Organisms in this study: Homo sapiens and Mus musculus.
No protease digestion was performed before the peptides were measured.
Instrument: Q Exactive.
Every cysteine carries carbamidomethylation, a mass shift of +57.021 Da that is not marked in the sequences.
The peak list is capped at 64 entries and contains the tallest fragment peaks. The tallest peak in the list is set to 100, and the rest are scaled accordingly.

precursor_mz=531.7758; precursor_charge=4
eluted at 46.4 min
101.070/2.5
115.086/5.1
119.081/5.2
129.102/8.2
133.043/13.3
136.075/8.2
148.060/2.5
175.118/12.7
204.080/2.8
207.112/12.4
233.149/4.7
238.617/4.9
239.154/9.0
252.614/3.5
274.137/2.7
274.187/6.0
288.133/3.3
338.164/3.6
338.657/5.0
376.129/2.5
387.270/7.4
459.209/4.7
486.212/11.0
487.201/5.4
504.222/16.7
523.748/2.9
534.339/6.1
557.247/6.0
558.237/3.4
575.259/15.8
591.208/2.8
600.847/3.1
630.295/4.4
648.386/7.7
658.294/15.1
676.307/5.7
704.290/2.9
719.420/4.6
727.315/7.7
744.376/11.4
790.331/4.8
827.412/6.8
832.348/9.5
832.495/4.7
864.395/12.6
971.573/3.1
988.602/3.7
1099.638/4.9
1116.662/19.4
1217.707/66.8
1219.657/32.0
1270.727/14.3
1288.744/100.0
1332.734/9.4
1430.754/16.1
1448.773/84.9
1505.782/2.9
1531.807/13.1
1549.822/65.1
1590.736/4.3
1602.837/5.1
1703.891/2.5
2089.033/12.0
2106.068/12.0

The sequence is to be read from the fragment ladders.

Precursor neutral mass is 2123.074 Da (m/z 531.7758, charge state 4+).

Reading the y ions from the C-terminus, with water plus a proton (19.018) as the start:
y1 175.118: +156.100 = R
y2 274.187: +99.069 = V
y3 387.270: +113.083 = L/I
y4 534.339: +147.069 = F
y5 648.386: +114.047 = N
y6 719.420: +71.034 = A
y7 832.495: +113.075 = L/I
y8 988.602: +156.107 = R
y9 1116.662: +128.060 = Q
y10 1217.707: +101.045 = T
y11 1288.744: +71.037 = A
y12 1448.773: +160.029 = C(+57.02)
y13 1549.822: +101.049 = T
From the last y ion to the whole peptide (MH+): 574.26 = a gap, left open

b-ion series, N-terminus onward, starting at 1.007 (a proton):
b? 504.222: +503.215 = a gap, left open
b? 575.259: +71.037 = A
b? 676.307: +101.048 = T
b? 1590.736: +914.429 = a gap, left open

So far the sequence reads (503.215 Da)ATCATQRLANFLVR, with masses in place of the unread parts. Any L could be I.

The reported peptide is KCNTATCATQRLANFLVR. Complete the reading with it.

- KC(cam)NT: calculated 503.216, observed 503.215
Peptide mass: 2123.073 Da (calculated).

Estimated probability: 99%
Peaks accounted for: imm Q at 101.070, imm C(cam) at 133.043, y1 at 175.118, b4 2+ at 252.614, internal TAT at 274.137, y2 at 274.187, b5 2+ at 288.133, b6 2+ at 338.657, internal CNT at 376.129, y3 at 387.270, b4-H2O at 486.212, b4 at 504.222, y4 at 534.339, b5-H2O at 557.247, b5-NH3 at 558.237, b5 at 575.259, y10-NH3 2+ at 600.847, y5 at 648.386, b6-H2O at 658.294, b6 at 676.307, y6 at 719.420, y7 at 832.495, y8-NH3 at 971.573, y8 at 988.602, y9-NH3 at 1099.638, y9 at 1116.662, y10 at 1217.707, y11-H2O at 1270.727, y11 at 1288.744, y12-H2O at 1430.754, y12 at 1448.773, y13-H2O at 1531.807, y13 at 1549.822, b14 at 1590.736, y14-H2O at 1602.837, y15-H2O at 1703.891